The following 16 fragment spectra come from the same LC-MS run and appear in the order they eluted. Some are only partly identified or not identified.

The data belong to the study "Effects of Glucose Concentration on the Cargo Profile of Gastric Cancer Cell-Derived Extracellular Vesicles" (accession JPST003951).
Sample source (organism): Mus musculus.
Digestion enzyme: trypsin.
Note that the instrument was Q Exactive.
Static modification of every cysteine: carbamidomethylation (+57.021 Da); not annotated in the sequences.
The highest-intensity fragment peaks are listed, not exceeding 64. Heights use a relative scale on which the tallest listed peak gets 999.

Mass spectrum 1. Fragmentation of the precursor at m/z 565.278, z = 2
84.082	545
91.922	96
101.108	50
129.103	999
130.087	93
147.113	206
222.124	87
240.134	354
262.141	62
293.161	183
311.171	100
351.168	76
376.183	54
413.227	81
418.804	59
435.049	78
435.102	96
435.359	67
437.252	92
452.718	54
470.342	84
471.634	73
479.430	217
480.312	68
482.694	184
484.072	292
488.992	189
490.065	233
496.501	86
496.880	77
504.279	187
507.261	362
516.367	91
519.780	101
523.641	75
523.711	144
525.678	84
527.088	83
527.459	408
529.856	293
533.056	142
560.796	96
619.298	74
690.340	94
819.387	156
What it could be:
1) [Gln->pyro-Glu]-QKAEADKNDK - 99%
Fragment assignments: 84.082: K-17 immonium, 101.108: K immonium, 129.103: y1-18, 130.087: y1-17, 147.113: y1, 222.124: b2-18, 240.134: b2, 262.141: y2, 293.161: b3-18, 311.171: b3, 376.183: y3, 504.279: y4, 619.298: y5, 690.340: y6, 819.387: y7

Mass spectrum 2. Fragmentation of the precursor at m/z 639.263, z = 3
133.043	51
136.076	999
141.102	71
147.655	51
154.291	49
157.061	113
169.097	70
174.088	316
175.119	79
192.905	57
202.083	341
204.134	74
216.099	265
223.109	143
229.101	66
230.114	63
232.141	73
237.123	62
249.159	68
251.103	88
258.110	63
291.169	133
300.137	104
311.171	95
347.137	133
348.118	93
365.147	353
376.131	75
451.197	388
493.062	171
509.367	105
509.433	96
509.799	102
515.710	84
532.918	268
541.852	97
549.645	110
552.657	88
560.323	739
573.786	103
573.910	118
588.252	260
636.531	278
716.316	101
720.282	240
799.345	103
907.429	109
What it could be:
1) NSYLSQEACM[Oxidation]QHCSGK - 90%
Fragment assignments: 133.043: C(cam) immonium, 136.076: Y immonium, 174.088: a2, 202.083: b2, 204.134: y2, 216.099: int SQ, 223.109: int SY-28, 230.114: int QE-28, 251.103: int SY, 258.110: int QE, 291.169: y3, 347.137: b3-18, 348.118: b3-17, 365.147: b3, 451.197: y4, 588.252: y5, 716.316: y6

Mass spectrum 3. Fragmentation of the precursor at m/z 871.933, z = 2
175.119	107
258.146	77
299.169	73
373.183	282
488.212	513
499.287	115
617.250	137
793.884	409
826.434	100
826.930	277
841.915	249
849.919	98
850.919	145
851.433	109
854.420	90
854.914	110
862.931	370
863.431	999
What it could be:
1) TRDDEPTCGRPLGIR - 90%
Fragment assignments: 175.119: y1, 373.183: b3, 488.212: b4, 617.250: b5, 862.931: precursor-18^2, 863.431: precursor-17^2

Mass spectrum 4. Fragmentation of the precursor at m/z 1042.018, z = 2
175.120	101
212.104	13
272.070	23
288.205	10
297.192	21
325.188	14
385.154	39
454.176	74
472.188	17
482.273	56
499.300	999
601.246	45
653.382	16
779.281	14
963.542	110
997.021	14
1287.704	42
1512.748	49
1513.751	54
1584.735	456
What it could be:
1) [Gln->pyro-Glu]-QCLSFCPAGVPIRDPNIR - 90%
Fragment assignments: 175.120: y1, 212.104: int PN, 272.070: b2, 288.205: y2, 325.188: int PNI, 385.154: b3, 454.176: b4-18, 472.188: b4, 482.273: y4-17, 499.300: y4, 601.246: b5-18, 779.281: b6, 963.542: y8-17, 1584.735: b14

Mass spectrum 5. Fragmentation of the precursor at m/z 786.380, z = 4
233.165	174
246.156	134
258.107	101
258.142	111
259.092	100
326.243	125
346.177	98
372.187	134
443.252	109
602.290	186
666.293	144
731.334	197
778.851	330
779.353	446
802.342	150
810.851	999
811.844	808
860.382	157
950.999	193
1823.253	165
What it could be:
1) IVLFDTLLEEYSVPNKDNQEESGM[Oxidation]EAR - 60%
2) anything else - 40%
Fragment assignments: 246.156: y2, 326.243: b3, 443.252: int DTLL, 602.290: y6-64, 666.293: y6, 731.334: y7-64, 778.851: y14-64^2, 779.353: y14-64^2 isotope, 802.342: y14-17^2, 810.851: y14^2, 860.382: y15^2

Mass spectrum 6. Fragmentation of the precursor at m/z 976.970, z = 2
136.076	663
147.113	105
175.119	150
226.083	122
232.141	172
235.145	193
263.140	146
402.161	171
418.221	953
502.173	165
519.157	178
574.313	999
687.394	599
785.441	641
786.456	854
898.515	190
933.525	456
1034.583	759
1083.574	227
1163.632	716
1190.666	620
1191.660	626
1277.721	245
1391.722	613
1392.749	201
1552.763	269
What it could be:
1) GTNECDIETFVLGVWGR - 99%
Fragment assignments: 175.119: y1, 232.141: y2, 402.161: b4, 418.221: y3, 574.313: y5, 687.394: y6, 786.456: y7, 933.525: y8, 1034.583: y9, 1163.632: y10, 1391.722: y12

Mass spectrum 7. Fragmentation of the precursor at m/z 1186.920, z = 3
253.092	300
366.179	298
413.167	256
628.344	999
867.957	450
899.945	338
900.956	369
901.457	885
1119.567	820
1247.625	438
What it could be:
1) DHLPTPGEEPLILMCGPPPM[Oxidation]IQFACLPNLER - 45%
2) DHLPTPGEEPLILM[Oxidation]CGPPPMIQFACLPNLER - 15%
3) anything else - 40%
Too few site-determining ions to place the modification firmly.
Fragment assignments for the leading candidate: 253.092: b2, 366.179: b3, 413.167: int PGEE, 628.344: y5, 901.457: y7, 1119.567: y9, 1247.625: y10

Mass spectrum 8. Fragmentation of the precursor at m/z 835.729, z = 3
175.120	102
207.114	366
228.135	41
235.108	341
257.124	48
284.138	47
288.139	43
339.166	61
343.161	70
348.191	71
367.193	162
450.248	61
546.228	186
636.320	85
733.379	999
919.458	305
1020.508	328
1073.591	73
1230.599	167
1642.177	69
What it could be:
1) SFLGGDSPSM[Oxidation]VDYLTWPWFQR - 90%
Fragment assignments: 175.120: y1, 207.114: a2, 228.135: int LGG, 235.108: b2, 284.138: int WP, 343.161: int LGGD, 348.191: b3, 367.193: y5^2, 450.248: y3, 636.320: y4, 733.379: y5, 919.458: y6, 1020.508: y7

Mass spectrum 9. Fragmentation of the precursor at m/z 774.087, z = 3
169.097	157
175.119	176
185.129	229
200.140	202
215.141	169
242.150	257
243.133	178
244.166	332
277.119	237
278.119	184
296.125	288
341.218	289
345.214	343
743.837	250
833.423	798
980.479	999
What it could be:
1) IAGVFEIAPSEILFCTLNTPK - 90%
Fragment assignments: 169.097: int AP, 185.129: b2, 215.141: int TL, 242.150: b3, 243.133: int EI, 244.166: y2, 277.119: int FE, 341.218: b4, 345.214: y3, 833.423: y7, 980.479: y8

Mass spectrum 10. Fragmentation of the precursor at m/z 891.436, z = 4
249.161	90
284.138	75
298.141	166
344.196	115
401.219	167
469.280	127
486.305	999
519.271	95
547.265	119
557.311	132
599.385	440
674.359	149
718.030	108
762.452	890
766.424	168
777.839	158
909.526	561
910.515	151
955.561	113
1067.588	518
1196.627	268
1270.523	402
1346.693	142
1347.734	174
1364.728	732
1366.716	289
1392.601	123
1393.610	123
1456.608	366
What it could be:
1) KPWM[Oxidation]TFCSSEWPVFGVGWPAEGTFYLPTIR - 90%
Fragment assignments: 284.138: int PW, 298.141: int PAE, 344.196: int PVF, 401.219: int PVFG, 469.280: y4-17, 486.305: y4, 557.311: int PVFGVG, 599.385: y5, 674.359: y12-17^2, 762.452: y6, 909.526: y7, 1067.588: y9, 1196.627: y10, 1270.523: b10, 1346.693: y12-18, 1364.728: y12, 1392.601: b24-17^2, 1456.608: b11

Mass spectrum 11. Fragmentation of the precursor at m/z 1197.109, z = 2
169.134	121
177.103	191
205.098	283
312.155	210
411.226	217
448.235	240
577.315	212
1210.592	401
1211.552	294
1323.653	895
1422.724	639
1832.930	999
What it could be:
1) GFLDQPVDVVLYQGLWDICR - 90%
Fragment assignments: 177.103: a2, 205.098: b2, 312.155: int PVD, 411.226: int PVDV, 448.235: y3, 1323.653: y10, 1422.724: y11, 1832.930: y15

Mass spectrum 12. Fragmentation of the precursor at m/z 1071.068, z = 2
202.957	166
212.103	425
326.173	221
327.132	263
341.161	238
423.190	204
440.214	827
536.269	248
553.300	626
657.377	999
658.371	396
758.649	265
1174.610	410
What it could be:
1) NPDIILMGLPWSFPGWLGK - 90%
Fragment assignments: 212.103: b2, 326.173: int PDI, 327.132: b3, 341.161: int PGW, 423.190: b4-17, 440.214: b4, 536.269: b5-17, 553.300: b5, 657.377: y6, 1174.610: y10

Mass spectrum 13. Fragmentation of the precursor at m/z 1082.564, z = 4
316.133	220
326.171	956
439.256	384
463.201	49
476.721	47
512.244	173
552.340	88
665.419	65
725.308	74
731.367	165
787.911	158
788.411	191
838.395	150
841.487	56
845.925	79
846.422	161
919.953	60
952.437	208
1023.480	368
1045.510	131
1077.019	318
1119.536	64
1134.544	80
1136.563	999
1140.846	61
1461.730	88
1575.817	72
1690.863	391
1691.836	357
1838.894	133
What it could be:
1) HLTDEELNALPLDLLLFLNPAM[Oxidation]FPGQQACAHFFSLISK - 90%
Fragment assignments: 316.133: int PAM[Oxidation], 326.171: int PLD, 439.256: int LPLD, 463.201: int PAM[Oxidation]F, 476.721: b8^2, 512.244: b9^2, 552.340: int PLDLL, 725.308: b6, 731.367: b13^2, 787.911: b14^2, 788.411: b14^2 isotope, 838.395: b7, 841.487: y7, 845.925: y15^2, 952.437: b8, 1023.480: b9, 1077.019: y19^2, 1119.536: b10-17, 1136.563: b10, 1461.730: b13, 1690.863: y15

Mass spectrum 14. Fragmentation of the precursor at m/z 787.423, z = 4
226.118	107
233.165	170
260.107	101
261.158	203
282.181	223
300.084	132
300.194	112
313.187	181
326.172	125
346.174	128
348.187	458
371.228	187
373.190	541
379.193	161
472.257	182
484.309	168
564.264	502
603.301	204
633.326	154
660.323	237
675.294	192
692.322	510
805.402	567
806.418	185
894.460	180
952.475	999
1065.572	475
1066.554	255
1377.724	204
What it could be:
1) IVCVMGPIDDSVASLVIAQLLFLQSESNK - 90%
Fragment assignments: 260.107: int VC, 261.158: y2, 282.181: int SLV-18, 300.194: int SLV, 313.187: int IAQ, 326.172: int PID, 348.187: y3, 371.228: int VASL, 373.190: b3, 472.257: b4, 564.264: y5, 603.301: b5, 660.323: b6, 675.294: y6-17, 692.322: y6, 805.402: y7, 952.475: y8, 1065.572: y9, 1377.724: y12

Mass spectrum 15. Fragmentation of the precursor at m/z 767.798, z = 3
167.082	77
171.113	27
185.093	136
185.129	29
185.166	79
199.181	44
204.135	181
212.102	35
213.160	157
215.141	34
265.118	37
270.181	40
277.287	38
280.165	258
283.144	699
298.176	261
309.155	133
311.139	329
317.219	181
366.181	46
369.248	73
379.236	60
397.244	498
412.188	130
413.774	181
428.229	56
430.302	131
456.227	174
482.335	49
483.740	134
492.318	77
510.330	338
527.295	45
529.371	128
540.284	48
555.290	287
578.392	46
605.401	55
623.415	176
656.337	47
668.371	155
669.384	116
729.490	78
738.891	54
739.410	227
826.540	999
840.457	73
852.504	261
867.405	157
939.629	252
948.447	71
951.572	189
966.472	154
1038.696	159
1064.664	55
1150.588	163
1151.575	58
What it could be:
1) FYTPPNFVLALVLPSIVILGK - 99%
Fragment assignments: 167.082: int PS-18, 171.113: int LG, 185.093: int PS, 185.129: int LA, 185.166: int VL-28, 204.135: y2, 212.102: int PN, 213.160: int VL, 265.118: int YT, 280.165: int LPS-18, 283.144: a2, 298.176: int LPS, 309.155: int PPN, 311.139: b2, 317.219: y3, 397.244: int VLPS, 412.188: b3, 413.774: y8^2, 430.302: y4, 456.227: int PPNF, 510.330: int PSIVI, 529.371: y5, 555.290: int PPNFV, 623.415: int PSIVIL, 729.490: y7, 826.540: y8, 867.405: b7, 939.629: y9, 966.472: b8, 1038.696: y10, 1150.588: b10

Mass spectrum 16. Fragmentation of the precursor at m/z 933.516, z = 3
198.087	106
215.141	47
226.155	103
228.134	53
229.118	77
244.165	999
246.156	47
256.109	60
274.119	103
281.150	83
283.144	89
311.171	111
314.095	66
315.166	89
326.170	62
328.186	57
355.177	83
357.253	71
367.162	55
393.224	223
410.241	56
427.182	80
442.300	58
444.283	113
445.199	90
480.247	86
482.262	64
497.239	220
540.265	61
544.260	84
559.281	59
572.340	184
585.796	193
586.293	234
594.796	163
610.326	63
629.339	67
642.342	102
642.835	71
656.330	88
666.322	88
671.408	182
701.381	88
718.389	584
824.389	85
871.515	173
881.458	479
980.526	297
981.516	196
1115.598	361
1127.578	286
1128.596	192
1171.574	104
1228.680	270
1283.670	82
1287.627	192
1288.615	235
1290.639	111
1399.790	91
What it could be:
1) WSVSTLDALQSLVAVLDESIVQSIPK - 90%
Fragment assignments: 226.155: y2-18, 244.165: y2, 256.109: b2-18, 274.119: b2, 315.166: int VQS, 328.186: int VLD, 355.177: b3-18, 357.253: y3, 444.283: y4, 572.340: y5, 671.408: y6, 1115.598: y10, 1171.574: b11-17, 1228.680: y11, 1283.670: b12-18